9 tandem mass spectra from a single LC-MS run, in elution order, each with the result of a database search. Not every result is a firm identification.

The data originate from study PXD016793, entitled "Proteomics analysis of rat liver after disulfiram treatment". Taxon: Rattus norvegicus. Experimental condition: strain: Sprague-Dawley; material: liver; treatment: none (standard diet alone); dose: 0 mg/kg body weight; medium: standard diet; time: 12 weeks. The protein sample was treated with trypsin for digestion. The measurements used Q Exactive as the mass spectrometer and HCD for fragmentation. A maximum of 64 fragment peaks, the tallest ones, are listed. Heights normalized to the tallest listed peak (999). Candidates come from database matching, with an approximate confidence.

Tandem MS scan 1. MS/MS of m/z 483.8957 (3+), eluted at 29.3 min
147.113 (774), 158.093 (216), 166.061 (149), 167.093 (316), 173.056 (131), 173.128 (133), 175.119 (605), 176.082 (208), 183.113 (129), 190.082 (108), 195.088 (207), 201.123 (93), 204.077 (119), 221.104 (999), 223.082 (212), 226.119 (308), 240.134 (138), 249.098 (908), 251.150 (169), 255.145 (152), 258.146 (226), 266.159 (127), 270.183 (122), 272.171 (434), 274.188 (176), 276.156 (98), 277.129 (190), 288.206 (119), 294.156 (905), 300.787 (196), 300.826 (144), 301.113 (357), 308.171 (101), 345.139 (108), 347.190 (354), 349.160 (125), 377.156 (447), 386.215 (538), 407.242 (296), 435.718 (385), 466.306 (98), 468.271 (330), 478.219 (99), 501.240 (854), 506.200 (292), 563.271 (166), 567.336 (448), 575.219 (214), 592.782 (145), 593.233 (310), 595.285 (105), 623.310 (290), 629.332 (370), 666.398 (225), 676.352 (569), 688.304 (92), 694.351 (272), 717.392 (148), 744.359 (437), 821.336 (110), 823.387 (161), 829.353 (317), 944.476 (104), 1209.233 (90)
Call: (pyro)-EHQESLDKDNPR
Estimated probability: 0.70
Labelled peaks:
a2	221.104
b2	249.098
y4	501.240
y1	175.119
y3	386.215
b3	377.156
y6	744.359
y2	272.171
y5	629.332
b5	593.233
b4	506.200
y1-NH3	158.093
b5-H2O	575.219
y2-NH3	255.145
y10-NH3++	592.782
int SL-CO	173.128
int SL-H2O	183.113
a3	349.160
b7	821.336
int QES	345.139
y8	944.476
p-NH3+++	478.219
int SL	201.123
b6-H2O	688.304

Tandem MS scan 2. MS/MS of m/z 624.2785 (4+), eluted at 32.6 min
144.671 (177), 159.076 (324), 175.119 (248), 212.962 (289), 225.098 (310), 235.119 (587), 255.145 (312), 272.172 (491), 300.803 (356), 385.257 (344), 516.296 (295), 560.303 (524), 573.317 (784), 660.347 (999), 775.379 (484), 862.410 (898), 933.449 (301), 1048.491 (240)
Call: GTPHSHQPQHSDHDASN(deam)SGMLPR
Estimated probability: 0.99
Labelled peaks:
y6	660.347
y8	862.410
y5	573.317
int PH	235.119
y2	272.172
y7	775.379
y3	385.257
b2	159.076
y2-NH3	255.145
int HS	225.098
y9	933.449
y4	516.296
y1	175.119

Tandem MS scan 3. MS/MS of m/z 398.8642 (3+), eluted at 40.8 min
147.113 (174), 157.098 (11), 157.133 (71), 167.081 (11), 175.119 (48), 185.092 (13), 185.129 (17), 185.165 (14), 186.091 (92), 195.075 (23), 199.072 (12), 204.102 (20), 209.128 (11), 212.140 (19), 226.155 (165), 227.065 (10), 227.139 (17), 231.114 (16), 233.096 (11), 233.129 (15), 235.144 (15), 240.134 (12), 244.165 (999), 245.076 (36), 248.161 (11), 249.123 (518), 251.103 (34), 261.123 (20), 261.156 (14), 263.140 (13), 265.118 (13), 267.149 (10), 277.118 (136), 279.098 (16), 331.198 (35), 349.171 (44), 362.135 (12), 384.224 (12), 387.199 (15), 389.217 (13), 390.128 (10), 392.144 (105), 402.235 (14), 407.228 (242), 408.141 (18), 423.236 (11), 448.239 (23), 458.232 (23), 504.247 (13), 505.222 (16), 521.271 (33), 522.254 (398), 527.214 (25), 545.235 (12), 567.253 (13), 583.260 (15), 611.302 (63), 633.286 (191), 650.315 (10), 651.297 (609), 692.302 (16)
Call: FFKN(-nh3)GDTASPK
Estimated probability: 0.70
Labelled peaks:
y2	244.165
y1	147.113
y2-H2O	226.155
y3	331.198
y2-NH3	227.139
b6	692.302
y4	402.235
y4-H2O	384.224
y3-H2O++	157.098
b3	423.236
a2	267.149

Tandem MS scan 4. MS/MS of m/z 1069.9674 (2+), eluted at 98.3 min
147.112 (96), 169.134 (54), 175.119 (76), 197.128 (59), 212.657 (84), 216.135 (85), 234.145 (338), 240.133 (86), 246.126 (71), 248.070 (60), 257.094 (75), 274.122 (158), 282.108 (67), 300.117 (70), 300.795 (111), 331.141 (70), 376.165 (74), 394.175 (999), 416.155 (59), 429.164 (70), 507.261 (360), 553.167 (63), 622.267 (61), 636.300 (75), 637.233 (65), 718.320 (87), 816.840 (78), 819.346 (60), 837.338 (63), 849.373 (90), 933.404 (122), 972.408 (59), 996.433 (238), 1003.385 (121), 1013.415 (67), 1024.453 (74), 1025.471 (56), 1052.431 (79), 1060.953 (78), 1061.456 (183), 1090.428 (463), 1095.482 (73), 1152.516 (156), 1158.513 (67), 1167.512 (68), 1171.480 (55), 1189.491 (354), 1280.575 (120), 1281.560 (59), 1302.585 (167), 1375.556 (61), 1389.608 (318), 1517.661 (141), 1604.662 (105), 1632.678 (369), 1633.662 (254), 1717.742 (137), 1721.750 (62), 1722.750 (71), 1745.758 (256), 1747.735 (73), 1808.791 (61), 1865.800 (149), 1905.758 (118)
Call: unassigned

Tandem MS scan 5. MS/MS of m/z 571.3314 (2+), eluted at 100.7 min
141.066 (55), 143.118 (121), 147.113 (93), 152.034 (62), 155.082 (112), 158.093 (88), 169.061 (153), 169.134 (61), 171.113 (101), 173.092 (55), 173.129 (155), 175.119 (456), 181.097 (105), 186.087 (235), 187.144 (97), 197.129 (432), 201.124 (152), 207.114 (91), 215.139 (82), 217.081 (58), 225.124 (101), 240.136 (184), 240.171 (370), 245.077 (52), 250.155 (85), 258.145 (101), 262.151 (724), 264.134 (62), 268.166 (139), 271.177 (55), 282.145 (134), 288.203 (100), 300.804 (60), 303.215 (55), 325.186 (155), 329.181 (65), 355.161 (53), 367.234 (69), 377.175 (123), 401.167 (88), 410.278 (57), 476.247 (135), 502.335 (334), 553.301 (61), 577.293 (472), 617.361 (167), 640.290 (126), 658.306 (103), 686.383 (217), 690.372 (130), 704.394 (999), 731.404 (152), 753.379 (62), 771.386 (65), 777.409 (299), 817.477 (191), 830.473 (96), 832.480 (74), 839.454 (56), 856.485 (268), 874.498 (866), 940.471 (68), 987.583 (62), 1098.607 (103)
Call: AT(-h2o)LGISDTLIR
Estimated probability: 0.85
Labelled peaks:
y6	704.394
y8	874.498
y1	175.119
int T(-h2o)L	197.129
a3	240.171
y4	502.335
y8-H2O	856.485
y6-H2O	686.383
y7	817.477
int GIS-H2O	240.136
y5	617.361
int IS-CO	173.129
b4	325.186
int IS	201.124
b3	268.166
int LG-CO	143.118
b2	155.082
int LG	171.113
int GIS	258.145
y2	288.203
int TL-CO	187.144
y1-NH3	158.093
b3-H2O	250.155
int TL	215.139
int T(-h2o)LGI	367.234
y9	987.583
int T(-h2o)L-CO	169.134
int DT	217.081
y2-NH3	271.177

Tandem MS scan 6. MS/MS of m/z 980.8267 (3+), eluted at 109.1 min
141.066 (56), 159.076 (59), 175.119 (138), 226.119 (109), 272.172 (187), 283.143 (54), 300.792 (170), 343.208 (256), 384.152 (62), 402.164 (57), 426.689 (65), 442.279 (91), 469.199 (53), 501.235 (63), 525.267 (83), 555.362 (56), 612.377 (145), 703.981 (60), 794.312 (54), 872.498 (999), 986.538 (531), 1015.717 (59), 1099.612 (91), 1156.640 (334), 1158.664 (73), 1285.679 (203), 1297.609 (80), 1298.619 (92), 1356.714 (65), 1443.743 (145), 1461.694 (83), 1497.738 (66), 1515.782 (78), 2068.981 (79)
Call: AGGTN(deam)GGSGNKPQGLEASAEGLNPYGLVAPR
Estimated probability: 0.80
Alternative assignments: AGGTNGGSGNKPQGLEASAEGLNPYGLVAPR via the M+1 peak - 0.05
Either deamidation, or the instrument picked a heavier isotope.
Labelled peaks, taking the likeliest candidate:
y8	872.498
y9	986.538
y11	1156.640
y3	343.208
y12	1285.679
y2	272.172
y6	612.377
y14	1443.743
y1	175.119
int PQ	226.119
b15 isotope	1298.619
y4	442.279
y10	1099.612
int PQGLE	525.267
b15	1297.609
b23	2068.981
y13	1356.714
b5-H2O	384.152
int GT	159.076
b5	402.164
y5	555.362
int GT-H2O	141.066

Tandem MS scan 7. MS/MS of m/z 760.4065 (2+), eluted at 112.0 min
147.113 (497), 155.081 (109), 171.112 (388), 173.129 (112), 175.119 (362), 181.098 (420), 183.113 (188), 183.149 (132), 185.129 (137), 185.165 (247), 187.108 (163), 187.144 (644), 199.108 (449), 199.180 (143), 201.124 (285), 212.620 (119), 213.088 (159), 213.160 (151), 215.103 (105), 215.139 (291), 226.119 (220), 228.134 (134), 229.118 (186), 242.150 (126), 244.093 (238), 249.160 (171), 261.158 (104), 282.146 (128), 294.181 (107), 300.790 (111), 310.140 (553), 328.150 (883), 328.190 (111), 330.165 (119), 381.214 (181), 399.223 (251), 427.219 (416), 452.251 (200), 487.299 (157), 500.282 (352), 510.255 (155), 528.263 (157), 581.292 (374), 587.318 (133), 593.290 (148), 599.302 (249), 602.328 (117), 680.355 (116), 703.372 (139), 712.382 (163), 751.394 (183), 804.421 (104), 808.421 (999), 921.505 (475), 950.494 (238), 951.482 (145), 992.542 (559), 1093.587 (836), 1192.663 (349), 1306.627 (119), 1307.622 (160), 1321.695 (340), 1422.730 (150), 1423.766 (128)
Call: PTEVTAIGAVEASFK
Estimated probability: 0.99
Labelled peaks:
y8	808.421
b3	328.150
y11	1093.587
y10	992.542
b3-H2O	310.140
y1	147.113
y9	921.505
b2	199.108
b2-H2O	181.098
b4	427.219
a2	171.112
y5	581.292
y12	1192.663
y13	1321.695
int VT	201.124
a4	399.223
b6	599.302
y4	452.251
int VT-H2O	183.113
int EV	229.118
y7	751.394
y3	381.214
b7	712.382
b5	528.263
b5-H2O	510.255
y14	1422.730
y14-NH3++	703.372
int AI	185.129
int GAV	228.134
int AIG	242.150
int TEV	330.165
y6	680.355
int VT-CO	173.129
y2	294.181

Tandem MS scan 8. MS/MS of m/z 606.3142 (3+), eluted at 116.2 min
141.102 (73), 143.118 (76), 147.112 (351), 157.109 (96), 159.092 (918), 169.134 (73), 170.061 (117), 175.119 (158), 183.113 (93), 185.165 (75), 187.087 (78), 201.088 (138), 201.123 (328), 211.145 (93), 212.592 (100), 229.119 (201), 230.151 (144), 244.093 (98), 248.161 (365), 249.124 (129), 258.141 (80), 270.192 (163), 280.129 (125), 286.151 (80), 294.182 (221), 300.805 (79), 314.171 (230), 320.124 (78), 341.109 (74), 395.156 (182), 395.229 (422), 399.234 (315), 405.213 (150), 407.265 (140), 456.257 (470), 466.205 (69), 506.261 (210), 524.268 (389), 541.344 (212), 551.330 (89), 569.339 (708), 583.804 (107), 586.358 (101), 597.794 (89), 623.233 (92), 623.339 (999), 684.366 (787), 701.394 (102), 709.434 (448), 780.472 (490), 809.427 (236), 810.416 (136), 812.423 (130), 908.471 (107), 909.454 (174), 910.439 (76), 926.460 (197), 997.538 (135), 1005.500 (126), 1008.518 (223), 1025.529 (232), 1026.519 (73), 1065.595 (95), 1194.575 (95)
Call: RIEGLDQN(-nh3)VWVEFTK
Estimated probability: 0.70
Labelled peaks:
y5	623.339
imm W	159.092
b6	684.366
b5	569.339
b4	456.257
y3	395.229
y4	524.268
y2	248.161
y1	147.112
int LD-CO	201.123
b3	399.234
y6	809.427
b9	1008.518
a5	541.344
y4-H2O	506.261
int LD	229.119
b8	909.454
b2	270.192
y6++	405.213
y2-H2O	230.151
b7	812.423
int FT	249.124
y8	1005.500
int DQ	244.093
b10	1194.575
b10++	597.794
b5-H2O	551.330
int DQN(-nh3)	341.109

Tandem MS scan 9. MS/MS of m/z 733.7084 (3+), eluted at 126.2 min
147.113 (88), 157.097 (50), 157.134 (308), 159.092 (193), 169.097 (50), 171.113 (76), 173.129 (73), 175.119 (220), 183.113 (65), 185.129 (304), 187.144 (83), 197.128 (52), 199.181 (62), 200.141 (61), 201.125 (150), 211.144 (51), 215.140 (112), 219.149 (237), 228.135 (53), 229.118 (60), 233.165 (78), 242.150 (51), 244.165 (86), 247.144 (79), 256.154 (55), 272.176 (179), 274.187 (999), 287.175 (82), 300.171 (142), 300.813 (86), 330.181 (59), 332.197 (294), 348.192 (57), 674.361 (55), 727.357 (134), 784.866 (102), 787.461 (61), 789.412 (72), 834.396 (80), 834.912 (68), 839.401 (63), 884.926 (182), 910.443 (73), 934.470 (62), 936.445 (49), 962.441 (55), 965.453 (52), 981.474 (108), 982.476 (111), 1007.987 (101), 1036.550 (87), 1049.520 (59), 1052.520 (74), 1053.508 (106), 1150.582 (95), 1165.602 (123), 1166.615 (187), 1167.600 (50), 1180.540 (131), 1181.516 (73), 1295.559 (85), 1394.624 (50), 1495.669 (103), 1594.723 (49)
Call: AIFVTVDTPYLGN(deam)RFDDVR
Estimated probability: 0.80
Labelled peaks:
y2	274.187
a2	157.134
b2	185.129
b3	332.197
y1	175.119
y15++	884.926
y12++	727.357
y13++	784.866
y17++	1007.987
y14++	834.396
y6-H2O	789.412
y16++	934.470
int FVT-H2O	330.181
int FVT	348.192
y8-NH3	962.441